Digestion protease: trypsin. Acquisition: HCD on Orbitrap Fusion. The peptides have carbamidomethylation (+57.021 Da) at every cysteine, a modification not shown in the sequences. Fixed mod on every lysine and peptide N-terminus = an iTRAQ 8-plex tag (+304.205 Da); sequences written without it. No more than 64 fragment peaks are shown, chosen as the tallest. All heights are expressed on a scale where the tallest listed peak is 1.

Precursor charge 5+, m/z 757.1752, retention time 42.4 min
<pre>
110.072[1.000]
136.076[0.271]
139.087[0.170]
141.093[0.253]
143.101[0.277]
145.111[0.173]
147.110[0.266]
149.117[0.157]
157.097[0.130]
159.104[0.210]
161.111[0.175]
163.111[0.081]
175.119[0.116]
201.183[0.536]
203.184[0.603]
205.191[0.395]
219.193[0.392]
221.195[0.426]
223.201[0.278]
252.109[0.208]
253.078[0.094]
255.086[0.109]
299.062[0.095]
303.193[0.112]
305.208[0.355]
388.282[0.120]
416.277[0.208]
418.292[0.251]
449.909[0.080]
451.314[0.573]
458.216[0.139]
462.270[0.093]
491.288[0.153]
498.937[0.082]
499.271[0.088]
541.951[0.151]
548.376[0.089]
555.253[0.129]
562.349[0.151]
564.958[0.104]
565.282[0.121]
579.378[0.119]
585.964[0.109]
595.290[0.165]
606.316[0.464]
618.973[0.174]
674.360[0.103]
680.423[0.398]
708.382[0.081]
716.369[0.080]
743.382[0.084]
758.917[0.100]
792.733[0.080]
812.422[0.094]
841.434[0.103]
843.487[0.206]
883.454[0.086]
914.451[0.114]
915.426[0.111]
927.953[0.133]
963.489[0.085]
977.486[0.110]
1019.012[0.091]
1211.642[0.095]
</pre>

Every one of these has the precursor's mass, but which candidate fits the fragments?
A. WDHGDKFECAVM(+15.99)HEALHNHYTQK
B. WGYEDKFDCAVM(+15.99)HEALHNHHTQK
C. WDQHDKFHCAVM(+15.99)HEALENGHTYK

A.

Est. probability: 99%
Annotated peaks: imm H (110.072) | y_1 (451.314) | b_2 (606.316) | y_3 (680.423) | imm Y (136.076) | y_4 (843.487) | b_10^3 (618.973) | b_9^3 (595.290) | b_1 (491.288) | y_2-NH3 (562.349) | b_8^3 (541.951) | b_5^2 (458.216) | b_10^2 (927.953) | y_2 (579.378) | b_5 (915.426) | b_11^2 (977.486) | b_6^2 (674.360) | y_11^2 (841.434) | b_8^2 (812.422) | b_7^3 isotope (499.271) | b_3 (743.382) | b_7^3 (498.937) | y_9^2 (708.382) | b_6^3 (449.909)